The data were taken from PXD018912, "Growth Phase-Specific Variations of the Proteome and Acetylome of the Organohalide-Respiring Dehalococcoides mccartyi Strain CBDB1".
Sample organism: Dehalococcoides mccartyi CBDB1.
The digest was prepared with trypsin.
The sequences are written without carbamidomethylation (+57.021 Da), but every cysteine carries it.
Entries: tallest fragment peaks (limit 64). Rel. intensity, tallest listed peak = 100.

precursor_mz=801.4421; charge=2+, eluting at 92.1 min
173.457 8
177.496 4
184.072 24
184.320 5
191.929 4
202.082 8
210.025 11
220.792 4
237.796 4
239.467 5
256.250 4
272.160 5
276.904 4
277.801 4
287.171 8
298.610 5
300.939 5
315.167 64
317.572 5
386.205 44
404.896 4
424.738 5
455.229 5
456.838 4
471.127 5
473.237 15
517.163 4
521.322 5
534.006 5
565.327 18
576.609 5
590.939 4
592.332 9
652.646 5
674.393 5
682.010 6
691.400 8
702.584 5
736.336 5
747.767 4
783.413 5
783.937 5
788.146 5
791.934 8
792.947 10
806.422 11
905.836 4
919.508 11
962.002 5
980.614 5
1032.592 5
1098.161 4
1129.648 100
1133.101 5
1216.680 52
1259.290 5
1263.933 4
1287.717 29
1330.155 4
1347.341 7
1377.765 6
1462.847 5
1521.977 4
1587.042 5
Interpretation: [Carbamyl]-SALASPLLDVSITGSK
Reliability: fairly high
Other candidates: nothing close
Theoretical neutral mass: 1600.8672 Da
Precursor error: +1.5 ppm
Bond coverage: 9 of 15
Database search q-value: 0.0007
Order not fixed by the main ion series: S1-A2, S11-K16
Identified fragments:
* 184.072 = b2-H2O
* 202.082 = b2
* 272.160 = LAS internal
* 287.171 = a3
* 315.167 = b3
* 386.205 = b4
* 455.229 = b5-H2O
* 473.237 = b5
* 565.327 = y11²⁺
* 592.332 = y6
* 691.400 = y7
* 806.422 = y8
* 919.508 = y9
* 1032.592 = y10
* 1129.648 = y11
* 1216.680 = y12
* 1287.717 = y13